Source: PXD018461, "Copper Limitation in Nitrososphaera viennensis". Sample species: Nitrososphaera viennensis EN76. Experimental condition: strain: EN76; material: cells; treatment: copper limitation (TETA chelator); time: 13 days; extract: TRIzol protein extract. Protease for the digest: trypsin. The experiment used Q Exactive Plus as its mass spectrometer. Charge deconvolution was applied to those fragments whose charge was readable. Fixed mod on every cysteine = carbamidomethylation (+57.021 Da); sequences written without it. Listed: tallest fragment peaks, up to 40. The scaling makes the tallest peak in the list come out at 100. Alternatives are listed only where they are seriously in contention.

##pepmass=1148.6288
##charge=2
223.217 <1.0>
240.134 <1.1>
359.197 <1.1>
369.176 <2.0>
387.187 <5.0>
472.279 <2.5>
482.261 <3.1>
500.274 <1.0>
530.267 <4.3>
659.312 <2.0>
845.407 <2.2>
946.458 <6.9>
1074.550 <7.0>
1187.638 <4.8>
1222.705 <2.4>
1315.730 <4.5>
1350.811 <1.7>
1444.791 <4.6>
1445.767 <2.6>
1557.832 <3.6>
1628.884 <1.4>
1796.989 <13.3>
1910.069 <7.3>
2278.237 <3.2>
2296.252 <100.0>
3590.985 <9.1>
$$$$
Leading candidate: LGTDLPAALEKLKTSVEGNSPR
Est. probability: 99%
Mods: none
Intensity explained: 90%
Backbone bonds with an ion: 12 of 21
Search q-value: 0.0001
From protein: Uncharacterized protein (NVIE_014250, A0A060HK41)
Location: 93-114
Species: Nitrososphaera viennensis
Ion assignments:
240.134 → internal PAA
359.197 → y3
369.176 → b4-H2O
387.187 → b4
472.279 → a5
482.261 → b5-H2O
500.274 → b5
530.267 → y5
659.312 → y6
845.407 → y8
946.458 → y9
1074.550 → y10
1187.638 → y11
1222.705 → b12
1315.730 → y12
1350.811 → b13
1444.791 → y13
1628.884 → y15
1796.989 → y17
1910.069 → y18
2296.252 → p